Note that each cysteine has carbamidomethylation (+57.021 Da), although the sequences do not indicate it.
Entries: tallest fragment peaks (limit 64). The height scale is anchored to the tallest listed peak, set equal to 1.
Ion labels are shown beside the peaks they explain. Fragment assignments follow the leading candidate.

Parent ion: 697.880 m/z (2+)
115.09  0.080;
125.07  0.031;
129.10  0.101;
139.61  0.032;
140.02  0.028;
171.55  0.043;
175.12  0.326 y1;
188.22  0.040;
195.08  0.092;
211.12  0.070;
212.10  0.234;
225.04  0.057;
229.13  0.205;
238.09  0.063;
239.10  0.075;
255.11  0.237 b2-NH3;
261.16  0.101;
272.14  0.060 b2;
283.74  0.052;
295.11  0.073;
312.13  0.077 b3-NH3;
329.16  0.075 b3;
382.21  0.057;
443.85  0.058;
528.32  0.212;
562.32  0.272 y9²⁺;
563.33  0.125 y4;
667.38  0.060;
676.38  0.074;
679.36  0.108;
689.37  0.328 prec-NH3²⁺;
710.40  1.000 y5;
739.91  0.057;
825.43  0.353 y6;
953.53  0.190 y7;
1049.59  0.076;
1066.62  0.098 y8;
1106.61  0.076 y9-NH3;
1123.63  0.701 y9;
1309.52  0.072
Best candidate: N(deam)RGLKDFPYKR (prob. 0.90); else NR(cit)GLKDFPYKR (prob. 0.05)
The peaks do not settle the modification site.
Mods: deamidation on N1 | Molecular formula: C63H99N19O17 | Theoretical neutral mass: 1393.7466 Da | Protein match: Protein-arginine deiminase type-1 (PADI1, Q9ULC6) | Species: Homo sapiens | Order not fixed by the main ion series: N1-R2, P8-K10

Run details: The material is from Homo sapiens. Protein cleavage by trypsin. Fragmentation used: HCD.